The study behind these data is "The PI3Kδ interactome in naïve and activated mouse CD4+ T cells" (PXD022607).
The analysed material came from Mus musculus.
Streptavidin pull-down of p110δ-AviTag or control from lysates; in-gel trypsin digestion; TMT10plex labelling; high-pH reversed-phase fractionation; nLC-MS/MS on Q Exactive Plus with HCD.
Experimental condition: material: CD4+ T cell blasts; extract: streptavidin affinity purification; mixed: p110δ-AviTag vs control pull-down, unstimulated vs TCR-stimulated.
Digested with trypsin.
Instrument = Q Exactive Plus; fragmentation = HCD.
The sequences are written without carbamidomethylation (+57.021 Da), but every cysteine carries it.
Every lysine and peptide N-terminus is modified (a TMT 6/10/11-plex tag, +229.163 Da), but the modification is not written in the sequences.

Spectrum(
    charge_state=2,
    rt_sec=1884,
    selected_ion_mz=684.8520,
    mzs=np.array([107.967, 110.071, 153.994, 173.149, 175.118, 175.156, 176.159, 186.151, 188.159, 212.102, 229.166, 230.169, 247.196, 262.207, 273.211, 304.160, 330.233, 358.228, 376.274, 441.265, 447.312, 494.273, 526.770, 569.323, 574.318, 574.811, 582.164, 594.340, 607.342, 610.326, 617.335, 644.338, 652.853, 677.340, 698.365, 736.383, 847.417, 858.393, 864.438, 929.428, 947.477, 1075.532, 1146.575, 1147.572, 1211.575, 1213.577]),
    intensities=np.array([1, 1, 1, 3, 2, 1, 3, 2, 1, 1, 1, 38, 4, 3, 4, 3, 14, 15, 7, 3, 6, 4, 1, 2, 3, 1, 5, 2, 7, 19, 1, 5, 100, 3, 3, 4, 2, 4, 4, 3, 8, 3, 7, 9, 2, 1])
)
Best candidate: QM(ox)QECAK (very strong)
Molecular formula: C50[13C]8H99N13[15N]2O18S2; Calculated monoisotopic mass: 1367.6943 Da; Precursor error: -3.5 ppm; Cleavages seen: 6 of 6; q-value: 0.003
Ion assignments: 652.853 is parent-CH4SO++; 230.169 is whole tag; 358.228 is b(1); 330.233 is a(1); 947.477 is y(6)-CH4SO; 376.274 is y(1); 607.342 is y(3); 447.312 is y(2); 864.438 is y(5); 858.393 is b(5)-CH4SO; 736.383 is y(4); 698.365 is b(4)-CH4SO; 441.265 is b(2)-CH4SO; 929.428 is b(6)-CH4SO; 569.323 is b(3)-CH4SO; 847.417 is y(5)-NH3